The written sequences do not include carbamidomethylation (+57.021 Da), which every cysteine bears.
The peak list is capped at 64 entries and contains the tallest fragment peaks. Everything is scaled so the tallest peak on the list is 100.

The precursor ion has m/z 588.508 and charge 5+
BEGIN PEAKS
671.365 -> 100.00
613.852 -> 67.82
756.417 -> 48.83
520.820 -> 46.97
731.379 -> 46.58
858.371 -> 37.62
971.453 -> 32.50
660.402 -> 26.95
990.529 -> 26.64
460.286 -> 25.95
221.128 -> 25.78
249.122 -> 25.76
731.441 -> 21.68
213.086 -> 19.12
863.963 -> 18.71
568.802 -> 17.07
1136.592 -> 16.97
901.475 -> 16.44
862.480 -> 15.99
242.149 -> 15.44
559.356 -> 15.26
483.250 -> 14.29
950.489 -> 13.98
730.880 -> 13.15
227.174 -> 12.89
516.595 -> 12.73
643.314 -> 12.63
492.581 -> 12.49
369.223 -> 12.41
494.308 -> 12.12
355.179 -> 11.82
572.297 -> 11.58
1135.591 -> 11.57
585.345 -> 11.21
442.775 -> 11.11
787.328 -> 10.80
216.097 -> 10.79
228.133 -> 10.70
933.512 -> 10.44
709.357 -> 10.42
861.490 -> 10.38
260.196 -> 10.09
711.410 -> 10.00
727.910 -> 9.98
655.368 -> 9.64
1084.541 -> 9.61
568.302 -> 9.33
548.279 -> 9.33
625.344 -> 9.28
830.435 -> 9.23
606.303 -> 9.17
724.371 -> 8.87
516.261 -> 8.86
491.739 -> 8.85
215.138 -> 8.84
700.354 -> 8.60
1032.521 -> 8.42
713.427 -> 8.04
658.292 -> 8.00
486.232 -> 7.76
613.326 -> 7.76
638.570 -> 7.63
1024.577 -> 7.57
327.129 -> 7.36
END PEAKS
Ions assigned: 369.223 is y3, 442.775 is y7++, 520.820 is y9++, 585.345 is y10++, 613.852 is y11++, 671.365 is y12++, 727.910 is y13++, 756.417 is y14++, 863.963 is y16++, 658.292 is b6, 787.328 is b7, 858.371 is b8, 971.453 is b9, 486.232 is b9++, 1084.541 is b10, 655.368 is y5-NH3
ID: FAHTNSEALLQSQGIDGEGVVLFRPPR - very high
Molecular formula: C130H204N38O40 | Calculated monoisotopic mass: 2937.5097 Da | Share of listed intensity explained: 40% | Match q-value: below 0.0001 | Protein: Protein disulfide-isomerase (PDIA3, A0A671XUZ4) | Organism: Sparus aurata | Observed mass: 2937.504 Da | Order taken from the database: F1-S6, S12-Q13, G19-V20, V21-R24, P25-R27

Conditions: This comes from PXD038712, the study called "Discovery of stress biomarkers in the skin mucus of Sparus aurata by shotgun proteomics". This sample is of Sparus aurata origin. Sample conditions: material: skin mucus; treatment: hypoxia. The digestion used trypsin. Measurements were performed with Q Exactive as the instrument.